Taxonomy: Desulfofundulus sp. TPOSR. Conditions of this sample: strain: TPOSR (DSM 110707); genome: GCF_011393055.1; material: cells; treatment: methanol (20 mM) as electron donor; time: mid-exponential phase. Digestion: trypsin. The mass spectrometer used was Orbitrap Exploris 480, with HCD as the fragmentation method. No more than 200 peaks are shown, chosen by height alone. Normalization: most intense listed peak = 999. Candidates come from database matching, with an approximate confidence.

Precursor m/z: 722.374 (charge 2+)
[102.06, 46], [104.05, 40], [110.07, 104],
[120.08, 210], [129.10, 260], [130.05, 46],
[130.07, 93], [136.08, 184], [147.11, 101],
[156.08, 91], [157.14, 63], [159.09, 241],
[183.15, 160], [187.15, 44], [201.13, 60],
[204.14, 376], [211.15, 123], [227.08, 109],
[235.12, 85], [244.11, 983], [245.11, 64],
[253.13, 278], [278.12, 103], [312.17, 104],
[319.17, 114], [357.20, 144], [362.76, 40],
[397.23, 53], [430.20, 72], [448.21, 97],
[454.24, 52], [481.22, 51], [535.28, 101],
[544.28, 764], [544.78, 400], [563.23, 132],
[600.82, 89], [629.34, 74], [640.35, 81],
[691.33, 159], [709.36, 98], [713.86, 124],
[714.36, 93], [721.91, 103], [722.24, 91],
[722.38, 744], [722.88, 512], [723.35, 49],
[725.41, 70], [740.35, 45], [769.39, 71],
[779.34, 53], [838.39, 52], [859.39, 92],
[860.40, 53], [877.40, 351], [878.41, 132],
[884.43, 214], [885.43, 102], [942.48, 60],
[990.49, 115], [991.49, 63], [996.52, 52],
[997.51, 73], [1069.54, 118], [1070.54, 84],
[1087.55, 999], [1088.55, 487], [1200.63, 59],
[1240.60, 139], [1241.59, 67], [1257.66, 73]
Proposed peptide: WGLPIWKDEN[+0.9840]GK, secure
Share of listed intensity explained: 63%
Bond coverage: 11 of 11
Stretches of unproven order: none
Fragment matches:
102.06 → Imm-E
129.10 → y1-H2O
147.11 → y1
159.09 → Imm-W
183.15 → int LP-CO
204.14 → y2
211.15 → int LP
244.11 → b2
245.11 → b2 M+1
319.17 → y3
357.20 → b3
430.20 → y7-H2O++
448.21 → y4
454.24 → b4
535.28 → y9-H2O++
544.28 → y9++
544.78 → y9++ M+1
563.23 → y5
600.82 → y10++
629.34 → y11++
640.35 → int PIWKD
691.33 → y6
713.86 → precursor-NH3++
714.36 → precursor-NH3++ M+1
769.39 → int PIWKDE
859.39 → y7-H2O
860.40 → y7-H2O M+1
877.40 → y7
990.49 → y8
1069.54 → y9-H2O
1070.54 → y9-H2O M+1
1087.55 → y9
1088.55 → y9 M+1
1200.63 → y10
1240.60 → b10
1257.66 → y11